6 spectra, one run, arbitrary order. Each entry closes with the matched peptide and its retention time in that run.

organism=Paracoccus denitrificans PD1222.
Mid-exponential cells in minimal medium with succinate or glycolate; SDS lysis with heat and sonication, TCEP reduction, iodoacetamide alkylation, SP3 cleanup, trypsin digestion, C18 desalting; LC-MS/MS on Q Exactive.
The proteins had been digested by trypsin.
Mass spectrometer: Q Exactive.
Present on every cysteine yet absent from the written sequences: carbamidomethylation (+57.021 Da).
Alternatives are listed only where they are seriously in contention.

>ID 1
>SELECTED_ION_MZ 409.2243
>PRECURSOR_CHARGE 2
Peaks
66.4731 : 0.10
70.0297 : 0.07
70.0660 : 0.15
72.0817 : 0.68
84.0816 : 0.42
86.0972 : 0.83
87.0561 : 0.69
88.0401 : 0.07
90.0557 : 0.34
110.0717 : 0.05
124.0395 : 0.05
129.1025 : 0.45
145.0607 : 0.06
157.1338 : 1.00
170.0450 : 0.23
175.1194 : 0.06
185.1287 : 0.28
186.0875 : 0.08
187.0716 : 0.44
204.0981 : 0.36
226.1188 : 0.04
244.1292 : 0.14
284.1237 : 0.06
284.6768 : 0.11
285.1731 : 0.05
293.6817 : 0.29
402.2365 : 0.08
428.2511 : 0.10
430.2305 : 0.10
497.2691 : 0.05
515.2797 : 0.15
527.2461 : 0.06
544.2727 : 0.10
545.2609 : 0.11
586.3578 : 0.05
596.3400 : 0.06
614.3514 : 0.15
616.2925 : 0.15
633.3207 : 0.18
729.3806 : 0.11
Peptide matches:
- ALKDSVNA (confidence 99%)
What each peak is: 157.13 a2; 86.10 immonium L/I; 87.06 immonium N; 72.08 immonium V; 187.07 y2-NH3; 84.08 immonium K-NH3; 204.10 y2; 90.06 y1; 185.13 b2; 633.32 y6; 614.35 b6; 616.29 y6-NH3; 515.28 b5; 244.13 int KD; 729.38 y7-NH3; 430.23 int KDSV; 428.25 b4; 186.09 y2-H2O; 88.04 immonium D; 596.34 b6-H2O; 586.36 a6; 497.27 b5-H2O
tR = 16.0 min

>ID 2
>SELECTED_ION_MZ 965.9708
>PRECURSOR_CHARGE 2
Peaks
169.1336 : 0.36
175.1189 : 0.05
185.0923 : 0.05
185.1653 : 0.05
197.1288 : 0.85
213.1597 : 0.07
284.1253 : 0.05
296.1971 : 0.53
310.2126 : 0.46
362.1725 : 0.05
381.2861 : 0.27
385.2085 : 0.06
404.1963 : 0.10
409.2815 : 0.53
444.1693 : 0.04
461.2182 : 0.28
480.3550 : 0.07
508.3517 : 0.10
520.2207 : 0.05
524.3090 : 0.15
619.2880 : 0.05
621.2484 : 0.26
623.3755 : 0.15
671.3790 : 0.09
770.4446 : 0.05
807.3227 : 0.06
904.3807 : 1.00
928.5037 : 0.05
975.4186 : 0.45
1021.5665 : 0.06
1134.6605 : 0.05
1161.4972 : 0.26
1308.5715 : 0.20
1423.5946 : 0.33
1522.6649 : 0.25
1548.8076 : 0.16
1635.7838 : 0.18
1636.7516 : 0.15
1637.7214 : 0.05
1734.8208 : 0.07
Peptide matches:
- VPVIVDFWAPWCGPCK (confidence 99%)
What each peak is: 904.38 y7; 197.13 b2; 296.20 b3; 409.28 b4; 310.21 int PVI; 975.42 y8; 169.13 a2; 1423.59 y11; 461.22 y4; 381.29 a4; 1161.50 y9; 621.25 y5; 1522.66 y12; 1308.57 y10; 623.38 b6; 524.31 int PVIVD; 508.35 b5; 404.20 y3; 671.38 int PVIVDF; 480.36 a5; 1734.82 y14; 213.16 int VI; 807.32 y6; 770.44 b7; 520.22 int DFWA; 185.17 int VI-CO; 362.17 int VDF; 444.17 int PWC
tR = 127.8 min

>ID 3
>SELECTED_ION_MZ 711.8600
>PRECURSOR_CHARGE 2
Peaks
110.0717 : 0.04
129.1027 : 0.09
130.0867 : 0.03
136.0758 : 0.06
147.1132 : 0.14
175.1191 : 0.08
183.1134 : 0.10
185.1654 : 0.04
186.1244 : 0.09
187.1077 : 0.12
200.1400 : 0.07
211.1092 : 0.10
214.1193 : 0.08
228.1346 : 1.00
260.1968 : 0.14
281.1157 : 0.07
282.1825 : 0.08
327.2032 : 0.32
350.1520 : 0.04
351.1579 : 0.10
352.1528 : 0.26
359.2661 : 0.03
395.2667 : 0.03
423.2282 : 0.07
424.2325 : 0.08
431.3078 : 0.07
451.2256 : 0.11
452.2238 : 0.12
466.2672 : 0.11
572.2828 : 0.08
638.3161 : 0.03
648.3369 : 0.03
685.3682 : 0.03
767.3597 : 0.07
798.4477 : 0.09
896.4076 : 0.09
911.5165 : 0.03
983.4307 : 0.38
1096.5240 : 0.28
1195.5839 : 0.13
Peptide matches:
- INVLSEEGDGYVK (confidence 99%)
What each peak is: 228.13 b2; 983.43 y9; 327.20 b3; 1096.52 y10; 147.11 y1; 1195.58 y11; 466.27 y4; 211.11 b2-NH3; 129.10 y1-H2O; 896.41 y8; 186.12 int NV-CO; 214.12 int NV; 767.36 y7; 200.14 a2; 136.08 immonium Y; 130.09 y1-NH3; 638.32 y6
tR = 53.5 min

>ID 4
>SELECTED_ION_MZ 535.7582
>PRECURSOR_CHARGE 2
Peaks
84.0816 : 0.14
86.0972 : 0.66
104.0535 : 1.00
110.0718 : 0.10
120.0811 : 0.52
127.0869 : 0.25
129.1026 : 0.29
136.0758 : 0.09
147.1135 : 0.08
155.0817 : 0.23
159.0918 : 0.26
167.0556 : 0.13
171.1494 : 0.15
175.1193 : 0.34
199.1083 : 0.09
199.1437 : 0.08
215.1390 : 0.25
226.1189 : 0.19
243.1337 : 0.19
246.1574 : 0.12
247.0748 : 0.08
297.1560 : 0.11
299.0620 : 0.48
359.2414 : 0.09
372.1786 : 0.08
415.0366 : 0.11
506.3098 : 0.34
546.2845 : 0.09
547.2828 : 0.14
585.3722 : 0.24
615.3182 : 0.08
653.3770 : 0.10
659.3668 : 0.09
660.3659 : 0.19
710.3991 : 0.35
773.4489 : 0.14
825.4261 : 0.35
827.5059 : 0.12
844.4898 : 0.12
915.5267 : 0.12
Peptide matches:
- GGMDGFFIAR (confidence 99%)
What each peak is: 104.05 immonium M; 86.10 immonium L/I; 120.08 immonium F; 825.43 y7; 710.40 y6; 506.31 y4; 175.12 y1; 246.16 y2; 653.38 y5; 359.24 y3; 247.07 int MD
tR = 75.3 min

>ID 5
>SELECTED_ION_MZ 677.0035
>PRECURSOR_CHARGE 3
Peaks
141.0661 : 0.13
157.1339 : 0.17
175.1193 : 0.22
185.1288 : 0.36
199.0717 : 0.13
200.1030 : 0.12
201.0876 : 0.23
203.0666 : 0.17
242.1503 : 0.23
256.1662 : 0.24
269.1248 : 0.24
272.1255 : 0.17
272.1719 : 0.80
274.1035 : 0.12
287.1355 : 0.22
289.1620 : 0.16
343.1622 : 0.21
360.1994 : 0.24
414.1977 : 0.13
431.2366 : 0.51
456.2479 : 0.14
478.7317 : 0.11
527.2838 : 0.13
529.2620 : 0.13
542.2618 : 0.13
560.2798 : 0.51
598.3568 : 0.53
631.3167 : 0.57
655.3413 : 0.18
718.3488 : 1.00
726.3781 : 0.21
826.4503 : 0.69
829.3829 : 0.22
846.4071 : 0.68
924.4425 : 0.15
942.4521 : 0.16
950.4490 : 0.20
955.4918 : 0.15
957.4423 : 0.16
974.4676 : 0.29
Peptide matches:
- IAAAEAQASELQQSAEAANR (confidence 99%)
What each peak is: 718.35 y7; 846.41 y8; 631.32 y6; 560.28 y5; 431.24 y4; 185.13 b2; 974.47 y9; 269.12 int QAS-H2O; 256.17 b3; 360.20 y3; 201.09 int AE; 242.15 int LQ; 829.38 y8-NH3; 287.14 int QAS; 175.12 y1; 726.38 b8; 343.16 int AAAE; 655.34 b7; 272.13 int AAE; 157.13 a2; 957.44 y9-NH3; 289.16 y2; 942.45 b10; 924.44 b10-H2O; 456.25 b5; 527.28 b6; 200.10 int AQ; 478.73 y9-H2O^2
tR = 46.3 min

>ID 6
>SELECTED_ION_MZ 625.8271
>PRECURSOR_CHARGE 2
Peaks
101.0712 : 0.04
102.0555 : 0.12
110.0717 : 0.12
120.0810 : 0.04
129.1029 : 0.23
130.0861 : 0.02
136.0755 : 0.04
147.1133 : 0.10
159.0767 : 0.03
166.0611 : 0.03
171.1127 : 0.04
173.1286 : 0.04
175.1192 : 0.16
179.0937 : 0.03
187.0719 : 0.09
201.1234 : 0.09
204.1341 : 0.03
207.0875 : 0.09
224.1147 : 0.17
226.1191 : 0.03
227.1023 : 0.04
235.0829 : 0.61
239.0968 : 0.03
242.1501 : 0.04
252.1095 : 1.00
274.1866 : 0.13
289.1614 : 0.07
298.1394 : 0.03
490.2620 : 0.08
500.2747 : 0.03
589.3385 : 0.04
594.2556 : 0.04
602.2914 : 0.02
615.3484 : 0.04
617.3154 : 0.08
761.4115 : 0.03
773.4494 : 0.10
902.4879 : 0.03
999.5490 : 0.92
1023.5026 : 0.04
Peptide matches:
- NHPEALVSEVR (confidence 99%)
What each peak is: 252.11 b2; 999.55 y9; 235.08 b2-NH3; 224.11 a2; 175.12 y1; 274.19 y2; 102.06 immonium E; 110.07 immonium H; 773.45 y7; 617.32 precursor-NH3^2; 490.26 y4; 589.34 y5; 227.10 int PE; 298.14 int PEA; 500.27 y9^2; 902.49 y8
tR = 28.4 min